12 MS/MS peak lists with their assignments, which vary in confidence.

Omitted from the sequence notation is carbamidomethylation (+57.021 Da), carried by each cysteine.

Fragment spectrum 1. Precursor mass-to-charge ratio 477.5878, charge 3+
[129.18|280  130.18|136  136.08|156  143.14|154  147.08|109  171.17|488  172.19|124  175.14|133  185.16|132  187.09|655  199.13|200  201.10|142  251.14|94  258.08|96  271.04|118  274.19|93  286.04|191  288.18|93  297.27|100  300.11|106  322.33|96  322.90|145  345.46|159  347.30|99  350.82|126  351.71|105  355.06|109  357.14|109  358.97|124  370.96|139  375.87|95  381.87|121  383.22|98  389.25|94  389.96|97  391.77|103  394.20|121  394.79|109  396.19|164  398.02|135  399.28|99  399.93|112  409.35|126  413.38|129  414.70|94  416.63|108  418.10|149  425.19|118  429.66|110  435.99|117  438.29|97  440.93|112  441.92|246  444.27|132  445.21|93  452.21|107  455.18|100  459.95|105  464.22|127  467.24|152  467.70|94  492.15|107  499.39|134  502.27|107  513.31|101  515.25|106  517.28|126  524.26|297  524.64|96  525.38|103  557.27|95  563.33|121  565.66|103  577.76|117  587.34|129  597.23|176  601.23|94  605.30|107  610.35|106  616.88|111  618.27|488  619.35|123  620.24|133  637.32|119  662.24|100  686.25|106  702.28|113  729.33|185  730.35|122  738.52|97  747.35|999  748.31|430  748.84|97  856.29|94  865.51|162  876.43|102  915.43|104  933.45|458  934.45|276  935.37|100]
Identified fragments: -
Match: unknown

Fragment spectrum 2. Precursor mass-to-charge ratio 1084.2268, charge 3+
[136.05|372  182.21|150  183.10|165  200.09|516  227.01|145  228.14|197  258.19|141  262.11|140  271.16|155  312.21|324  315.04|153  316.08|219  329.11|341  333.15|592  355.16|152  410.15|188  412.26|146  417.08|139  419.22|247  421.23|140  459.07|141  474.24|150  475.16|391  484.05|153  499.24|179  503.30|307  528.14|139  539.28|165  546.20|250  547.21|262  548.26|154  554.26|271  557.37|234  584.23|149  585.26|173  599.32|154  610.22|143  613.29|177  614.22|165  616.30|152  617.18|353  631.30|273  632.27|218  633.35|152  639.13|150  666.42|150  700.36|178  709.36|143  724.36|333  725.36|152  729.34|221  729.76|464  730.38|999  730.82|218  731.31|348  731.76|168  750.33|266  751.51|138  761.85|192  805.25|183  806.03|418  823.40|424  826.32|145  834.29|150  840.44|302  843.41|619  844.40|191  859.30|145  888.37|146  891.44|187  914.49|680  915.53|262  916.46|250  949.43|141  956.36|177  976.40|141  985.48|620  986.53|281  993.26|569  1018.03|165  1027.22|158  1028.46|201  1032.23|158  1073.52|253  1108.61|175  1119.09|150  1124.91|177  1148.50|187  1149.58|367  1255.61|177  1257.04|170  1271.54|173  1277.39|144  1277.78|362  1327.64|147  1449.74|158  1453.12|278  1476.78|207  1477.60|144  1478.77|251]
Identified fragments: -
Match: no peptide assigned

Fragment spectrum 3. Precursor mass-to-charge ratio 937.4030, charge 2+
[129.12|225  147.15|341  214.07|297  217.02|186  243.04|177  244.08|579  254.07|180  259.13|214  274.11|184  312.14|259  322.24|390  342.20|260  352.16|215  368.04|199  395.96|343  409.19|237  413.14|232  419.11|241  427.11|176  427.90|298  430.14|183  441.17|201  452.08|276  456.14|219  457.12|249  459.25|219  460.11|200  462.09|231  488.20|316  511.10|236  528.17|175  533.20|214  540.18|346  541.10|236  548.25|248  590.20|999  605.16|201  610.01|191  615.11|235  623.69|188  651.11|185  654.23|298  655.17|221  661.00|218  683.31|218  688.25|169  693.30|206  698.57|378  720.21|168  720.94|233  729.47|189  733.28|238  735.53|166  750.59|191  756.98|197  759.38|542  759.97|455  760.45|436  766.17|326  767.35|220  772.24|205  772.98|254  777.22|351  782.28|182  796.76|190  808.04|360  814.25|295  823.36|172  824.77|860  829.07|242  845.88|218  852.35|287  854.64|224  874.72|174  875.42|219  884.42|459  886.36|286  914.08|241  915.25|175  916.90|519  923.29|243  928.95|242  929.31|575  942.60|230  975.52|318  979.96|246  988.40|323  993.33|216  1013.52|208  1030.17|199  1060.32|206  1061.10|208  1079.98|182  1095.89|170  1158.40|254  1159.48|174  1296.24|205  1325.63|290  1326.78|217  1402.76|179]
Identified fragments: -
Match: unknown

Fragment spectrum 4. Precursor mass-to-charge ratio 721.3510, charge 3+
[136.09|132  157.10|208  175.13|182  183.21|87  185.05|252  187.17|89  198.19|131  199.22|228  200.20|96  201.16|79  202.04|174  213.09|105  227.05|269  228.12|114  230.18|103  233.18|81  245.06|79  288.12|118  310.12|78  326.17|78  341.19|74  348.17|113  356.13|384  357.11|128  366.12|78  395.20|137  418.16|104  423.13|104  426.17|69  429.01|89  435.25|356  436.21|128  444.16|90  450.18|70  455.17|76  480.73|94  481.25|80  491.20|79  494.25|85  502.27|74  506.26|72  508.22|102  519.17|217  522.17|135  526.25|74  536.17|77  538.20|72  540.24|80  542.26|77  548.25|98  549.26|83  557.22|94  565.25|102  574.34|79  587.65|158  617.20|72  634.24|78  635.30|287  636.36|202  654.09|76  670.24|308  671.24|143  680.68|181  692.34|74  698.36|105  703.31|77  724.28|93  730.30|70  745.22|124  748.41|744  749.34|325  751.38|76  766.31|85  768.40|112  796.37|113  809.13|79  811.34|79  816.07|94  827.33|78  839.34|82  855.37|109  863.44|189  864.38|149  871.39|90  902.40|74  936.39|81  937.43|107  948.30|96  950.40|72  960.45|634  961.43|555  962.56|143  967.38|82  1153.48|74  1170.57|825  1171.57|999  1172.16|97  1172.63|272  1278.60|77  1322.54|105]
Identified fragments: -
Match: none found

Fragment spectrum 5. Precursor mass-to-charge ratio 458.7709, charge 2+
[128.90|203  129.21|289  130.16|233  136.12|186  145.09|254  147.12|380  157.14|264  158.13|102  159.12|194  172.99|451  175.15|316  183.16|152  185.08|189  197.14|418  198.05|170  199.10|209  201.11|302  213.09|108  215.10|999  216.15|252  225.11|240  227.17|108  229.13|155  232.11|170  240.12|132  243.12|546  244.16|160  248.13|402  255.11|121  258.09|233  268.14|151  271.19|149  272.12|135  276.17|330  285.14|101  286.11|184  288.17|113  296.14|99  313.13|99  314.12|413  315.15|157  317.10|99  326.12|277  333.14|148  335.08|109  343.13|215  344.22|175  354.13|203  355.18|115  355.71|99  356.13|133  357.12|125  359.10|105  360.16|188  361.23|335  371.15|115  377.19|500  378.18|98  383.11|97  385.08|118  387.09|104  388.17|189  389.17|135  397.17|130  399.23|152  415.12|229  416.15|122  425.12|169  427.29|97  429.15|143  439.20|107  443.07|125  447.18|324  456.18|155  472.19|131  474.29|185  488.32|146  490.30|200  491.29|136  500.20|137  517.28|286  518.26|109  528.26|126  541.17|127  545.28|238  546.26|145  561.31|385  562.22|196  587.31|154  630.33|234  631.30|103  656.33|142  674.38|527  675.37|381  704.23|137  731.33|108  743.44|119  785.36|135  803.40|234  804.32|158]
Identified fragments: 147.12 is y1, 215.10 is a2, 225.11 is b2-H2O, 243.12 is b2, 258.09 is y2-H2O, 276.17 is y2, 356.13 is b3, 360.16 is y3-NH3, 377.19 is y3, 378.18 is y3 M+1, 427.29 is b4, 490.30 is y4, 561.31 is y5, 674.38 is y6, 803.40 is y7
Match: LELAITEK [firm, 98%]
Error: -0.5 ppm
Bond coverage: 7 of 7
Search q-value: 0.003

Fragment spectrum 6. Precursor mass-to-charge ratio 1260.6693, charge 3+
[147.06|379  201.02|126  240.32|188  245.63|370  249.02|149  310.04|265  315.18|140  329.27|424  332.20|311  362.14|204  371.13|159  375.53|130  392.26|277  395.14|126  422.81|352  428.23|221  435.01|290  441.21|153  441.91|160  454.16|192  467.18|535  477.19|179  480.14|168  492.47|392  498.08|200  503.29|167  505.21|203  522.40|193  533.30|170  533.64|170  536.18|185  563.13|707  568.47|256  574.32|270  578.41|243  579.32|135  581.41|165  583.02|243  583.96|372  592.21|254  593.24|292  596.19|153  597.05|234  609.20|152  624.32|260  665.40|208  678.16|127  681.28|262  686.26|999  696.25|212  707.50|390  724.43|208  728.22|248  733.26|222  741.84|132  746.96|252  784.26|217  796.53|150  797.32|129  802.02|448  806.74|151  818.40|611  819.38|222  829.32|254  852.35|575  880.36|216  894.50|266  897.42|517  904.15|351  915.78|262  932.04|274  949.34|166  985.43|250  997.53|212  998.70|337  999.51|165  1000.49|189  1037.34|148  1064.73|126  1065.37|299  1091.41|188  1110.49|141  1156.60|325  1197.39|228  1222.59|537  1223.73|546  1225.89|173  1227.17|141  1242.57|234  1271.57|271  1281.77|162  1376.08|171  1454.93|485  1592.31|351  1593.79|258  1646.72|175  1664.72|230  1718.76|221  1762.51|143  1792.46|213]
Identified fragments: -
Match: unassigned

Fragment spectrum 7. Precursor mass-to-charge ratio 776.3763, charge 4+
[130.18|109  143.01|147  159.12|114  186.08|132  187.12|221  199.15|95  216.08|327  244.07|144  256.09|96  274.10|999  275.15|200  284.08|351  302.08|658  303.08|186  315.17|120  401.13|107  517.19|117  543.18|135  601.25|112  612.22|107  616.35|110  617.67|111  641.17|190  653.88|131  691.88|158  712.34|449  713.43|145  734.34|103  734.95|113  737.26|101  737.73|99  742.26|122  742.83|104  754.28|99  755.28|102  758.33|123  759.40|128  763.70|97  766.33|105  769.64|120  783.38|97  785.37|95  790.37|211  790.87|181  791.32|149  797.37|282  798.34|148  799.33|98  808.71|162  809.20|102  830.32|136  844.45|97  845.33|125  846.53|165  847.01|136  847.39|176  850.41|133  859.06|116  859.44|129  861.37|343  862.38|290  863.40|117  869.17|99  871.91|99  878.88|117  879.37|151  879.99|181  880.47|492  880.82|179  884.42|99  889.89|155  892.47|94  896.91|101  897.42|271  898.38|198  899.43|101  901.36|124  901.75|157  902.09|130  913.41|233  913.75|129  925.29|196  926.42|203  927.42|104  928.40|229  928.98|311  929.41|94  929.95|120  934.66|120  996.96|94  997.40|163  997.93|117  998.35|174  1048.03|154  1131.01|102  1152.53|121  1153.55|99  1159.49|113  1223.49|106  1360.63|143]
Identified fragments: 159.12 is Imm-W, 256.09 is y2-H2O, 274.10 is y2, 284.08 is b2-H2O, 302.08 is b2, 401.13 is b3, 616.35 is b5, 737.26 is y13++, 844.45 is b7, 859.06 is b15++, 878.88 is y16++, 925.29 is y7, 1159.49 is y9
Match: DWVTNVETTHYILGSVAGPHPYPM(ox)M(ox)VR [good, 85%]
Error: +0.7 ppm
Bond coverage: 10 of 26
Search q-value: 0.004

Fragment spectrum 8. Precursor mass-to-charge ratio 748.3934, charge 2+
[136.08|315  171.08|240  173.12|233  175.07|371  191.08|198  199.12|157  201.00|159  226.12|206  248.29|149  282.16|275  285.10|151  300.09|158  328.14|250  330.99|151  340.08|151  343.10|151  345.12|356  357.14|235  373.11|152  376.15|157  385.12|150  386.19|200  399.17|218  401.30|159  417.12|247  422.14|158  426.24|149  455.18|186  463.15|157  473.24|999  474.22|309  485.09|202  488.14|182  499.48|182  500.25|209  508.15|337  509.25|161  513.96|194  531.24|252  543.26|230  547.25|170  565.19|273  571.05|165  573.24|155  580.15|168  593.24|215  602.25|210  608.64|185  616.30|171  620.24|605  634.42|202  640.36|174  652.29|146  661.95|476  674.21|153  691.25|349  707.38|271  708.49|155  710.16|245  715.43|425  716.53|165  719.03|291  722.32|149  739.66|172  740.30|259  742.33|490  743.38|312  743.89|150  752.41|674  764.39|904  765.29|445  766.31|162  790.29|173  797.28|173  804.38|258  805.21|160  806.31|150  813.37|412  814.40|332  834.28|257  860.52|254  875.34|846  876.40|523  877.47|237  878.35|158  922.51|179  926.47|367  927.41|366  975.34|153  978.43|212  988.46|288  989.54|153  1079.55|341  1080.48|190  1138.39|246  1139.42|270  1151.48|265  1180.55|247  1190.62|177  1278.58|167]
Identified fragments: -
Match: not identified

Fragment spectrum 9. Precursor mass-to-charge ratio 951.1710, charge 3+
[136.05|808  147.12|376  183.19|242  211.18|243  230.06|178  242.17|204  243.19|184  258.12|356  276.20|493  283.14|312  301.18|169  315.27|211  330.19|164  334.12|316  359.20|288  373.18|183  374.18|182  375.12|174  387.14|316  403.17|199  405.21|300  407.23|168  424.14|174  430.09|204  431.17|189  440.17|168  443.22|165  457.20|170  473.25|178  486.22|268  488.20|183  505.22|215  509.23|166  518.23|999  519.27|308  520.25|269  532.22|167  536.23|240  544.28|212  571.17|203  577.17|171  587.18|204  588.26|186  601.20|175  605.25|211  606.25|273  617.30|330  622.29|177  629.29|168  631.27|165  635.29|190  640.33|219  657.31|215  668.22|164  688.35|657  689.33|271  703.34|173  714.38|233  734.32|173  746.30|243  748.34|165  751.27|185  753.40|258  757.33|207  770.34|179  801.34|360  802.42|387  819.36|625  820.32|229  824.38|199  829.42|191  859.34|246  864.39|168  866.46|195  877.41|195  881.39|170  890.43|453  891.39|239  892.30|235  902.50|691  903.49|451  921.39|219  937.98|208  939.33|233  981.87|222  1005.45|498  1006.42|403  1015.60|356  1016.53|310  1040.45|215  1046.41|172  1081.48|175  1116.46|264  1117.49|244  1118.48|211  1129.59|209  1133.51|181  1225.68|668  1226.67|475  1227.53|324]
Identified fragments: 136.05 is Imm-Y, 147.12 is y1, 359.20 is y3, 403.17 is b4-H2O, 518.23 is b5-H2O, 519.27 is b5-H2O M+1, 536.23 is b5, 617.30 is b6-H2O, 635.29 is b6, 714.38 is y6, 748.34 is b7, 801.34 is y7, 877.41 is b8, 902.50 is y8, 903.49 is y8 M+1, 1015.60 is y9, 1040.45 is b9, 1225.68 is y11, 1226.67 is y11 M+1
Match: YGSIDVLEYSEIQEPLITSNQLLVK [firm, 99%]
Error: +0.3 ppm
Bond coverage: 12 of 24
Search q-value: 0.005

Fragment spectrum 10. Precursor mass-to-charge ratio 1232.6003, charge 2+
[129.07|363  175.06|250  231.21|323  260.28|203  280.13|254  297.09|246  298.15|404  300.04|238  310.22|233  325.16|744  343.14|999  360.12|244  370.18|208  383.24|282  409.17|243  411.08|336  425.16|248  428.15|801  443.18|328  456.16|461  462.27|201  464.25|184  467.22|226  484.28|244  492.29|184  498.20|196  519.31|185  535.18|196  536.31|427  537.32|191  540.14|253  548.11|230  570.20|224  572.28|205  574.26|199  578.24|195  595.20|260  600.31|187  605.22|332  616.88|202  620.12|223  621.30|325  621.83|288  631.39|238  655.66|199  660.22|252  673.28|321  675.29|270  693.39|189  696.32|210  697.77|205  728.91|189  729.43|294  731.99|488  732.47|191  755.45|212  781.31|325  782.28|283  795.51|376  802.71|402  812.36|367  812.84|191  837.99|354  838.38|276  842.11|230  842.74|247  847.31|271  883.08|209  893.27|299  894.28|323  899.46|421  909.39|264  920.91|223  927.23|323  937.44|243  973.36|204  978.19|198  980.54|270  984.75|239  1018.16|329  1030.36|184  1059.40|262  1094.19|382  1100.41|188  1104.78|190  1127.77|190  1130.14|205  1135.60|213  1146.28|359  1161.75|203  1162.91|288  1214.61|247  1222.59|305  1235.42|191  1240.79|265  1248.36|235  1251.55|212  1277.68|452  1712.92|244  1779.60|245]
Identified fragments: -
Match: unassigned

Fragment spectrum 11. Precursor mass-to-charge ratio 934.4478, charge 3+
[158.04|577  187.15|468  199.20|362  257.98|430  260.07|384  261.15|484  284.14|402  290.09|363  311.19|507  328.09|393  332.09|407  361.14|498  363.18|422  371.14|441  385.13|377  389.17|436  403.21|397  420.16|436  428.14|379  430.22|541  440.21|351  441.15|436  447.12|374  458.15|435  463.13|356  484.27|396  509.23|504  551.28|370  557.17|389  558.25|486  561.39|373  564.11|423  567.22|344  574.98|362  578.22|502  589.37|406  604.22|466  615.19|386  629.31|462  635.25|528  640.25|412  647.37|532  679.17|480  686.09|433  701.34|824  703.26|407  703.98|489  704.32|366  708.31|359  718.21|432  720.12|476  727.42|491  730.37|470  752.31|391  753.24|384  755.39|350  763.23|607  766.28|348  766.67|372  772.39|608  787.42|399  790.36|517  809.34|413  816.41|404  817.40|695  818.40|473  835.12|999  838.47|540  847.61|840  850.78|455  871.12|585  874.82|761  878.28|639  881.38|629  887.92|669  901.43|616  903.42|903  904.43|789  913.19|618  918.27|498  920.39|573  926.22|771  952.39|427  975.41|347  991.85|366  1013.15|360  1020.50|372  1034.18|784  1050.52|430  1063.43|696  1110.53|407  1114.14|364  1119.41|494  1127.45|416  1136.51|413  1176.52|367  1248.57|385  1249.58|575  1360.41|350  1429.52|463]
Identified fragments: 260.07 is y2, 361.14 is y3, 403.21 is b4, 701.34 is y6, 703.98 is y12++, 752.31 is b7, 816.41 is y7, 903.42 is y8, 918.27 is y16++, 1063.43 is y9, 1136.51 is b11
Match: LSSDVSYTILGVCDNNCSDLNLTLK [good, 90%]
Error: -1.5 ppm
Bond coverage: 11 of 24
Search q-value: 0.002

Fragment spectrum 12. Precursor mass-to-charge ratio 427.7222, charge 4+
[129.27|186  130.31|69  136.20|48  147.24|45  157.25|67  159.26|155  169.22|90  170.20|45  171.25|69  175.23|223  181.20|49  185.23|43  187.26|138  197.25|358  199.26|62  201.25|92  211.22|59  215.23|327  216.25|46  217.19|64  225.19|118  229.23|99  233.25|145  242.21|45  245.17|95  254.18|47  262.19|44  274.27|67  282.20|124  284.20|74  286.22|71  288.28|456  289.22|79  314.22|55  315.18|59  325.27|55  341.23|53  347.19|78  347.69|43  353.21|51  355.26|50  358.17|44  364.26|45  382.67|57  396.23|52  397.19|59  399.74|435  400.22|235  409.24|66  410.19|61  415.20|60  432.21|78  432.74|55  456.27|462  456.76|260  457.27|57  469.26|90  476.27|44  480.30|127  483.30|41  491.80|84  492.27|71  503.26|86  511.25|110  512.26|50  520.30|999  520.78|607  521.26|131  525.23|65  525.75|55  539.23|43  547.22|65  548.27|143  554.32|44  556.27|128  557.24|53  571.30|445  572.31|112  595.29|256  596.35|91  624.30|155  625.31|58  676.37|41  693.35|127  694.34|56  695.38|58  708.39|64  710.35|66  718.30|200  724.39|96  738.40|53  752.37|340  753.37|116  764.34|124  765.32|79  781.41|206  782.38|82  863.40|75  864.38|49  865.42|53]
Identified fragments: 147.24 is y1, 201.25 is a2 or y2-NH3, 229.23 is b2, 355.26 is y3, 358.17 is b3, 469.26 is y4, 556.27 is y5, 557.24 is y5 M+1, 693.35 is y6, 694.34 is y6 M+1, 764.34 is y7, 765.32 is y7 M+1, 781.41 is b15++, 863.40 is y8, 864.38 is y8 M+1
Match: IDESTLSVVAHSNHAK [good, 95%]
Error: +0.5 ppm
Bond coverage: 9 of 15
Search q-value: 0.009

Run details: The sample was obtained from Trichodesmium erythraeum IMS101. Conditions of this sample: strain: IMS101. The digestion used trypsin. The spectra were recorded on Orbitrap Fusion. The fragment scans are low resolution (about ±0.5 m/z).